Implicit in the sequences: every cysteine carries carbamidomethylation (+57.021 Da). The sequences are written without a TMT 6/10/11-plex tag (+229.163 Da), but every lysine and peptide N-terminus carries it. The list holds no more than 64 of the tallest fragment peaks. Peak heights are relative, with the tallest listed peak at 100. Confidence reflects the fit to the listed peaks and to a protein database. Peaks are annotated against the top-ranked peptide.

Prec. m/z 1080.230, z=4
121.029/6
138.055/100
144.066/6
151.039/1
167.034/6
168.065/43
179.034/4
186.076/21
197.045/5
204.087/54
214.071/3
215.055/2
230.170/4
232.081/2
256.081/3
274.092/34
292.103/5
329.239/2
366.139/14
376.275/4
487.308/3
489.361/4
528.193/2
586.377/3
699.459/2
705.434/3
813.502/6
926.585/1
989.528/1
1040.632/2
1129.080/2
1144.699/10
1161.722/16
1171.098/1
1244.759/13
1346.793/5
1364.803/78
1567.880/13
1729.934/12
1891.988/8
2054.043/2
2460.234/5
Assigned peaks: b1 329.239, b3 487.308, b4 586.377, b5 699.459, b6 813.502, b7 926.585, b8 1040.632, HexNAc fragment 138.055, HexNAc fragment 144.066, HexNAc-2H2O 168.065, HexNAc-H2O 186.076, HexNAc 204.087, HexHexNAc 366.139, Hex2HexNAc 528.193, Y0^2 1129.080, Y1 2460.234, intact tag 230.170
Potential peptides: {"VASVININPNTTHSTGSCR, glycosylated (about 2061 Da of glycan, composition uncertain)": "90%"}

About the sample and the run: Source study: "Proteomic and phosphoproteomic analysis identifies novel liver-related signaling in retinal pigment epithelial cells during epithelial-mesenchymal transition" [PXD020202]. Sample origin: Homo sapiens. Urea lysis, reduction/alkylation, trypsin digestion, TMT 10-plex labelling, high-pH reversed-phase fractionation (24 global, 12 Fe3+-IMAC phospho fractions), nano C18 LC on Q Exactive, data-dependent HCD top 12. Sample conditions: strain: hiPSC-derived retinal pigment epithelium (from IMR-90 fibroblast iPSCs); material: cells. The proteins had been digested by trypsin. Mass spectrometer used: Q Exactive. Note that fragments of known charge are reported as if singly charged.